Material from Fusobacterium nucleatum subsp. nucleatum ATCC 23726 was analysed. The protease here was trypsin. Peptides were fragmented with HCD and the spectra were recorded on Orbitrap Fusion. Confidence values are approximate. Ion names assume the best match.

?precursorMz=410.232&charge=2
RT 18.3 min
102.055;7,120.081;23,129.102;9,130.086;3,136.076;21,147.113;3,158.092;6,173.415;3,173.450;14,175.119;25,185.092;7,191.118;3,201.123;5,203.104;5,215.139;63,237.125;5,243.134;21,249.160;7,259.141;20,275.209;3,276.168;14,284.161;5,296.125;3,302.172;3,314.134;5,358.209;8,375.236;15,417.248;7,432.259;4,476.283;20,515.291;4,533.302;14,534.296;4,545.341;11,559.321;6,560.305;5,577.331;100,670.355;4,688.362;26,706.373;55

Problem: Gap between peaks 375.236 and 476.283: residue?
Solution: Taking the difference yields 101.047, in agreement with threonine (T), residue mass 101.048.

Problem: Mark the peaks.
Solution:
175.119,y1 +R
276.168,y2 +T
375.236,y3 +V
476.283,y4 +T
577.331,y5 +T
706.373,y6 +E
243.134,b2 +IE
158.092,y1-NH3
259.141,y2-NH3
358.209,y3-NH3
559.321,y5-H2O
560.305,y5-NH3
688.362,y6-H2O
215.139,a2
185.092,int TT-H2O
201.123,int TV
203.104,int TT
284.161,int TTV-H2O
302.172,int TTV
102.055,imm E

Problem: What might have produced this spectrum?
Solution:
  IETTVTR | secure

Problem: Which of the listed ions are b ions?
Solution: b2.